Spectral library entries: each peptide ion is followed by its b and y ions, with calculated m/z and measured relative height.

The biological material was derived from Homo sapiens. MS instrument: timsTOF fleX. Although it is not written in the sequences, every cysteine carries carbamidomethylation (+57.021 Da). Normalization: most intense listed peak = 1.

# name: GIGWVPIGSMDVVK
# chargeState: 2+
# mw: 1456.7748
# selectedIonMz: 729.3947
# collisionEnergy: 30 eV
m/z | height | annotation
228.134 | 0.110 | b3
414.214 | 0.104 | b4
513.282 | 0.580 | b5
591.317 | 0.087 | y5
610.335 | 0.174 | b6
678.349 | 0.081 | y6
723.419 | 0.208 | b7
735.371 | 0.100 | y7
780.440 | 0.295 | b8
848.455 | 0.080 | y8
867.472 | 0.087 | b9
945.507 | 1.000 | y9
1044.576 | 0.144 | y10
1113.540 | 0.036 | b11
1230.655 | 0.125 | y11
1287.677 | 0.121 | y12

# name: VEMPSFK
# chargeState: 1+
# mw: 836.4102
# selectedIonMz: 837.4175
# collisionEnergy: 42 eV
m/z | height | annotation
294.181 | 0.660 | y2
360.159 | 0.461 | b3
381.213 | 0.468 | y3
478.266 | 0.745 | y4
544.244 | 0.688 | b5
609.307 | 1.000 | y5
691.312 | 0.475 | b6

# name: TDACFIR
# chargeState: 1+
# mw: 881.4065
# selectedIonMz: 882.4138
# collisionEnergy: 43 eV
m/z | height | annotation
448.150 | 0.333 | b4
595.218 | 0.914 | b5
595.302 | 0.531 | y4
666.339 | 1.000 | y5
708.302 | 0.629 | b6